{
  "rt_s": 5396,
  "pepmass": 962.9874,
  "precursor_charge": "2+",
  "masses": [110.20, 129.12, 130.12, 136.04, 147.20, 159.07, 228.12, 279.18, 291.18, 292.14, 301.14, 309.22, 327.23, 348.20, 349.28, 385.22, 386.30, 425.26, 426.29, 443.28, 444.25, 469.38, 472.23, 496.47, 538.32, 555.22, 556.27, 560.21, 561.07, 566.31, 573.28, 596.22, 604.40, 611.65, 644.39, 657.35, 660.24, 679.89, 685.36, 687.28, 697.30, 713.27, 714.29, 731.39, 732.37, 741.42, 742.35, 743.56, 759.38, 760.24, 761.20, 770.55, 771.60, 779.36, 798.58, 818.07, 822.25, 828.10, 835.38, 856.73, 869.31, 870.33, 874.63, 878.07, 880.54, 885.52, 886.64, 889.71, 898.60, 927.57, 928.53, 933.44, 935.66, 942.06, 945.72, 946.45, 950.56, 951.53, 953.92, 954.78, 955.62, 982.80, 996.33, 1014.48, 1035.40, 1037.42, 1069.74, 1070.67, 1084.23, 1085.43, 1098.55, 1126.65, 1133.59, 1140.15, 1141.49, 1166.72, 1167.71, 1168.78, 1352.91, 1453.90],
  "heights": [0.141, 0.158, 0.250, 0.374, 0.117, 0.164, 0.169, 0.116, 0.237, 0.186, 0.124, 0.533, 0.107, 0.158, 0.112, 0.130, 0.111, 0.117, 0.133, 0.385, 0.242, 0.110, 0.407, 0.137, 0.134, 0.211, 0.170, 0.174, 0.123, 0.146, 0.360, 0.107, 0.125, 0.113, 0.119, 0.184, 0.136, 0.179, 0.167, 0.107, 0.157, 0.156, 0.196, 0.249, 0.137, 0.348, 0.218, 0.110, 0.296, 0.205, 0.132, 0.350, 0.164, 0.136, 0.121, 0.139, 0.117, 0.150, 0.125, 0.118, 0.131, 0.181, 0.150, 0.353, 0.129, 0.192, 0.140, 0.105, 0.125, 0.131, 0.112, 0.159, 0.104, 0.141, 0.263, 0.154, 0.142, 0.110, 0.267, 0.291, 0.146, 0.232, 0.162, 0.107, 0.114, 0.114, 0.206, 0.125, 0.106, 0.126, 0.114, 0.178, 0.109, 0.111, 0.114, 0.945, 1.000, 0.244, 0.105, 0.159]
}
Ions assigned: Imm-H = 110.20; Imm-Y = 136.04; Imm-W = 159.07; b3-H2O+ = 291.18; b3+ = 309.22; y4-H2O+ = 425.26; y4-NH3+ = 426.29; y4+ = 443.28; b4+ = 472.23; y5-H2O+ = 538.32; b5-H2O+ = 555.22; b5+ = 573.28; y6+ = 657.35; a6+ = 731.39; b6-H2O+ = 741.42; b6+ = 759.38; y7+ = 770.55; y7+ isotope = 771.60; y8+ = 885.52; y8+ isotope = 886.64; b8+ = 927.57; y10+ = 1069.74; y10+ isotope = 1070.67; y11+ = 1166.72; y12+ = 1352.91; y13+ = 1453.90
Best hit: GNHYTWPAIDITLPGNR
Confidence: secure, 99%
Other candidates: n/a
Chemical formula: C87H129N25O25 | Calculated monoisotopic mass: 1923.9591 Da | Precursor error: +0.6 ppm | Explained intensity: 36% | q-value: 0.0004 | Neutral mass: 1923.960 Da | Residues whose order the peaks leave open: G1-H3, T12-L13, P14-R17

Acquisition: The proteins had been digested by trypsin. Instrument and fragmentation method: Orbitrap Fusion, HCD. Fragments were measured at unit resolution, so match them within 0.5 m/z.